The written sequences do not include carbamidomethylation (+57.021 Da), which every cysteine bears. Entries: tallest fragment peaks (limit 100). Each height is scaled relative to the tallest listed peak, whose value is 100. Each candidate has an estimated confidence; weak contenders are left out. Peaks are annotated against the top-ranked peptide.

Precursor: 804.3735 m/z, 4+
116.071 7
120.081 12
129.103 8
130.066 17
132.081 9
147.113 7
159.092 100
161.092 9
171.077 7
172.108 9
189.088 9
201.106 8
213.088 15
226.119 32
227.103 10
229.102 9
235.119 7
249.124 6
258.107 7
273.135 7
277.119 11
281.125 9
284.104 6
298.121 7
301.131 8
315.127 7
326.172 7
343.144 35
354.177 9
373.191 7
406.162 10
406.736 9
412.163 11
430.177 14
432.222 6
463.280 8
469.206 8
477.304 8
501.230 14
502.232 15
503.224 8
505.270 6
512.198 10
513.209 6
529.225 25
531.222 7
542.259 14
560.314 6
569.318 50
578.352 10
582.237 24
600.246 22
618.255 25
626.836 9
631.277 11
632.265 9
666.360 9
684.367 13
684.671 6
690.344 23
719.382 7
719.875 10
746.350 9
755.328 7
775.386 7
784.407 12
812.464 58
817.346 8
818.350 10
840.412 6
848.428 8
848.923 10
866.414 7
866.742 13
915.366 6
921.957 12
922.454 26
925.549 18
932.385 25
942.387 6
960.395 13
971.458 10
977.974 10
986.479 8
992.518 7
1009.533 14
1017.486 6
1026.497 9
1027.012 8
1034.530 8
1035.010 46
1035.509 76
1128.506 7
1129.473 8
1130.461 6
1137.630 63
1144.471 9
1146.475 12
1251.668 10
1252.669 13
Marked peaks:
159.092: imm(W)
1035.509: y17²⁺+i
1137.630: y10
812.464: y7
569.318: y10²⁺
1035.010: y17²⁺
343.144: int(PMN)
226.119: int(PQ)
922.454: y15²⁺
618.255: b7
529.225: int(PMNW)
690.344: y17³⁺
600.246: b7-H2O
925.549: y8
213.088: int(N(deam)P)
502.232: int(PQFE)
960.395: b10
866.742: y21³⁺+i
1146.475: b11
120.081: imm(F)
631.277: int(PQFEE)
277.119: int(FE)
848.923: y14²⁺
719.875: y12²⁺
406.162: int(FEE)
578.352: y5
977.974: y16-NH3²⁺
229.102: int(MP)
189.088: b2
666.360: int(PHTTTK)
626.836: y11²⁺
1026.497: y17-NH3²⁺
406.736: y7²⁺
161.092: a2
477.304: y4
463.280: y8²⁺
469.206: b6-H2O
986.479: y16²⁺
301.131: int(NW)
129.103: y1-H2O
201.106: int(MP-CO)
326.172: int(PDL)
147.113: y1
171.077: b2-H2O
373.191: int(PQF)
866.414: y21³⁺
235.119: int(PH)
273.135: int(NW-CO)
775.386: y13-H2O²⁺
258.107: b3-H2O
942.387: b10-H2O
560.314: y10-H2O²⁺
249.124: int(FE-CO)
Candidate: STSGPGMPMNWPQFEEWN(deam)PDLPHTTTKK (95%) / STSGPGMPMNWPQ(deam)FEEWNPDLPHTTTKK (5%)
The peaks do not settle the modification site.
Explained intensity: 68%; Backbone bonds with an ion: 15 of 27; Species: Homo sapiens; Neutral mass: 3213.465 Da; Order taken from the database: S1-T2, S3-M7, P8-N10, P19-D20, P22-H23, T25-K27

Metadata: Origin (species): Homo sapiens. Digestion: trypsin. Fragmentation was done with HCD.